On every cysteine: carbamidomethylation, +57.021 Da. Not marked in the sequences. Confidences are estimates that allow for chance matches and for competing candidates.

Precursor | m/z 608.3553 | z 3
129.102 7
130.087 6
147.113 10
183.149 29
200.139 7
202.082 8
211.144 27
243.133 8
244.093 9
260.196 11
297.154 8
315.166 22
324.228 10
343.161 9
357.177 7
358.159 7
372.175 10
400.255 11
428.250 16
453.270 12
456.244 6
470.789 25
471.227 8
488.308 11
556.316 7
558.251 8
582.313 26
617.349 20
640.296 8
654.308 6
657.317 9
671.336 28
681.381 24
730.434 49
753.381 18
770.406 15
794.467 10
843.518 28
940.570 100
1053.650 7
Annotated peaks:
* 147.113 = y1
* 260.196 = y2
* 488.308 = y4
* 617.349 = y5
* 730.434 = y6
* 843.518 = y7
* 940.570 = y8
* 470.789 = y8(2+)
* 1053.650 = y9
* 315.166 = b3
* 428.250 = b4
* 671.336 = b6
* 770.406 = b7
* 129.102 = y1-H2O
* 130.087 = y1-NH3
* 297.154 = b3-H2O
* 654.308 = b6-NH3
* 753.381 = b7-NH3
* 400.255 = a4
* 183.149 = LP-CO internal
* 202.082 = SN internal
* 211.144 = LP internal
* 243.133 = LE internal
* 244.093 = QD internal
* 324.228 = LPL internal
* 343.161 = QDV internal
* 357.177 = IQD internal
* 358.159 = EEV internal
* 372.175 = LEE internal
* 453.270 = PLLE internal
* 456.244 = IQDV internal
* 582.313 = PLLEE internal
* 681.381 = PLLEEV internal
Plausible peptides:
1. ISNIQDVLPLLEEVLK 99%
Modifications: none
Monoisotopic mass: 1822.0452 Da
Error: -0.6 ppm
Cleavages seen: 11 of 15
Measured neutral mass: 1822.044 Da
Stretches of unproven order: I1-N3, Q5-D6, E13-V14

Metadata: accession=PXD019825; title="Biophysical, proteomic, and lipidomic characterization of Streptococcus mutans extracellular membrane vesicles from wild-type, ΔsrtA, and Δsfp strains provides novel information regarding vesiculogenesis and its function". The biological source of the sample is Streptococcus mutans serotype C. Recorded for this sample: material: cytoplasmic membrane; medium: Terleckyj defined medium; genotype: srtA deletion. Enzyme: trypsin. Measurements were performed with Q Exactive HF as the instrument.